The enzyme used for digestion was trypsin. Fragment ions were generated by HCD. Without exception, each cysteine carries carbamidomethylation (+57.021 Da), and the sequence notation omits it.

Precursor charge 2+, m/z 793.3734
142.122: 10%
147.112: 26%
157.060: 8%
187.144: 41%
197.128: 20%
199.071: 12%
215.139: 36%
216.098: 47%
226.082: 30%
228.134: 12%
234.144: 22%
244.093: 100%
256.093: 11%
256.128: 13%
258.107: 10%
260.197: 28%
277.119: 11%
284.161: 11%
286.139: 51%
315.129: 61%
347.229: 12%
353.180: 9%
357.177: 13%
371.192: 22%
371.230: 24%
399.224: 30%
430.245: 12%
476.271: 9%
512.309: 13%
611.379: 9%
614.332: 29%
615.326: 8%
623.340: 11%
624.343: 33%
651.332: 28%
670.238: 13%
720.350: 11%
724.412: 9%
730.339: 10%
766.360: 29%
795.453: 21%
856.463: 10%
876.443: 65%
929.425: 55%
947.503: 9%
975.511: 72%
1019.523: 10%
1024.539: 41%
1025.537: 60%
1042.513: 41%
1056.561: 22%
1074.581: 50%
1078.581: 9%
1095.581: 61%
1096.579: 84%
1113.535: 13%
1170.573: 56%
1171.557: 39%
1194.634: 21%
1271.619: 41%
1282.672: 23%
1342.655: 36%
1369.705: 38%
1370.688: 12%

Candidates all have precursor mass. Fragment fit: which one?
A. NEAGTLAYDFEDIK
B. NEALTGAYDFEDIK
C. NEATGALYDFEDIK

C, namely NEATGALYDFEDIK. Matched b and y fragment ions: 10 for A, 9 for B and 12 for C.

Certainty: near certain
What each peak is: y1 at 147.112, a2 at 216.098, b2-H2O at 226.082, b2 at 244.093, y2 at 260.197, b3 at 315.129, y5 at 651.332, y6 at 766.360, y7 at 929.425, y8 at 1042.513, y9 at 1113.535, y10 at 1170.573, y11 at 1271.619, y12 at 1342.655
Probable co-eluting peptide: LGDLLVVGVNSDASVK (2+), giving b3 at 286.139, b4 at 399.224, b5 at 512.309, b6 at 611.379, y7 at 720.350, y9 at 876.443, y10 at 975.511, y11 at 1074.581